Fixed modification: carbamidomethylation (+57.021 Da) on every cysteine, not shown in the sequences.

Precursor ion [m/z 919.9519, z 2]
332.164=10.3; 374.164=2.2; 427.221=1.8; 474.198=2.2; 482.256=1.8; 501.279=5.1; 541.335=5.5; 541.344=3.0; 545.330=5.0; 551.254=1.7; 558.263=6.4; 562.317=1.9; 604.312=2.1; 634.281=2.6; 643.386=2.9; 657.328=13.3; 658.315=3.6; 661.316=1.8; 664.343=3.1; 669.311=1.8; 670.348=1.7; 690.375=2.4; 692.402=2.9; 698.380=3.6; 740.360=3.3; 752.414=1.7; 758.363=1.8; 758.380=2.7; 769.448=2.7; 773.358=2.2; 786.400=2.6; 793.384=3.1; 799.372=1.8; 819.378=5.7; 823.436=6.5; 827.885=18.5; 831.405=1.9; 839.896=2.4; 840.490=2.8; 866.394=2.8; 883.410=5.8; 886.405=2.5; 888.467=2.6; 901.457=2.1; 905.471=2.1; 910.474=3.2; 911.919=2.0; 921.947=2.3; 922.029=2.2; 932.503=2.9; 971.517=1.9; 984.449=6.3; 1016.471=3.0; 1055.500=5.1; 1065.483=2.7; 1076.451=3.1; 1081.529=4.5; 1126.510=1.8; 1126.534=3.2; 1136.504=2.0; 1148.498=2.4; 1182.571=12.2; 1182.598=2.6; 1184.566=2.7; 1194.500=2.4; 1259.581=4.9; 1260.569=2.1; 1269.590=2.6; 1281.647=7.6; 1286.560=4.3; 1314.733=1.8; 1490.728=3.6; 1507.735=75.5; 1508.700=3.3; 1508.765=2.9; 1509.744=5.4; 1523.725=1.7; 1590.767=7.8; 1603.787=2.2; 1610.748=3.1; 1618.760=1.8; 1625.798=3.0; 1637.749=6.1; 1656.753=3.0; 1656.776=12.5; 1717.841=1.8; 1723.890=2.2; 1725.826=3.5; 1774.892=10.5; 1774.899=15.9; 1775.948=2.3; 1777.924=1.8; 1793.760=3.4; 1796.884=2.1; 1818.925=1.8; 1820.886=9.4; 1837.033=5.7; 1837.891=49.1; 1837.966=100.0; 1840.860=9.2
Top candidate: LAM[+15.9949]PEVTEEMFLDGLK
How sure: 99%
Mods: oxidation on M3
Formula: C81H131N17O27S2
Calculated monoisotopic mass: 1837.8842 Da
Precursor mass error: +2.8 ppm
Explained intensity: 33%
Bond coverage: 9 of 15
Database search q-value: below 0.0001
Measured neutral mass: 1837.889 Da
Fragment annotation: 545.330 (y_5), 692.402 (y_6 +F), 823.436 (y_7 +M), 1081.529 (y_9 +EE), 1182.571 (y_10 +T), 1281.647 (y_11 +V), 1507.735 (y_13 +PE), 827.885 (y_14^2 +M[+15.9949]), 1725.826 (y_15 +A), 332.164 (b_3 +LAM[+15.9949]), 558.263 (b_5 +PE), 657.328 (b_6 +V), 758.380 (b_7 +T), 1016.471 (b_9 +EE), 1490.728 (y_13-NH3), 1590.767 (y_14-CH4SO), 1637.749 (y_14-NH3), 819.378 (y_14-NH3^2), 740.360 (b_7-H2O), 427.221 (int PEVT)

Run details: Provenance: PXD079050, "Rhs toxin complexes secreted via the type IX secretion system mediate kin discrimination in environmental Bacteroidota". Organism(s): Chryseobacterium nematophagum. Conditions of this sample: material: culture supernatant (secreted proteins); time: overnight culture; extract: TCA precipitation. The proteins had been digested by trypsin. Instrument of acquisition: timsTOF HT.